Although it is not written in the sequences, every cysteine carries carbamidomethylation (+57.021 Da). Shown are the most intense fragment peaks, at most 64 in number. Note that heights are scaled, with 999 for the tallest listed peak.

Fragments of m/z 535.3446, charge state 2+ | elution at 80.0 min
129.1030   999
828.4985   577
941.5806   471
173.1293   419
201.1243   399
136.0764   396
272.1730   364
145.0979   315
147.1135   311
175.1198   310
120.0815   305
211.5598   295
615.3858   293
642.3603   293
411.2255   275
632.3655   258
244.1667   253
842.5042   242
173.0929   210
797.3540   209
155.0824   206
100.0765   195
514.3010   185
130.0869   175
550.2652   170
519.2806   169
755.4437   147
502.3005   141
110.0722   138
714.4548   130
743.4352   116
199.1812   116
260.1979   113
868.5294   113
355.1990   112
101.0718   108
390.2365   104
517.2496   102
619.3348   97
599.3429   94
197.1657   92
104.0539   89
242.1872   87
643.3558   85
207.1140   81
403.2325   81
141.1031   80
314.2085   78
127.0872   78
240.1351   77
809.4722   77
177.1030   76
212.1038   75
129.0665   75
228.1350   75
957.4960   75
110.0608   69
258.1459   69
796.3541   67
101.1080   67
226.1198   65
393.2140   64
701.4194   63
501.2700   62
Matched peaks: {"101.1080": "a1", "175.1198": "y1", "242.1872": "b2", "403.2325": "y3", "502.3005": "y4", "615.3858": "y5", "714.4548": "y6", "828.4985": "y7", "941.5806": "y8"}
Best hit: KLNVLVVER
Chance of being right: 0.99
Calculated monoisotopic mass: 1068.6655 Da
Bond coverage: 7 of 8
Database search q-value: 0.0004
Neutral mass: 1068.675 Da
Probably mixed in: TVIIGAPNVGK [z=2] - y1 147.1135, b2 201.1243, b3 314.2085, y5 514.3010, y7 642.3603, y8 755.4437, y9 868.5294

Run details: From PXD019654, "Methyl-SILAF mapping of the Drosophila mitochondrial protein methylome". Species: Drosophila melanogaster. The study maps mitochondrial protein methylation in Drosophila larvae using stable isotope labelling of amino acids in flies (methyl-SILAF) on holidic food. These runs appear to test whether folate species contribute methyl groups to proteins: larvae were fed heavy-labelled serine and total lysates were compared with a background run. Larvae grown on holidic food with light or isotope-labelled serine; total larval proteins reduced, alkylated, trypsin-digested, desalted on C18; LC-MS/MS on Q Exactive HF. Peptides were produced with trypsin as the protease. The experiment used HCD for fragmentation.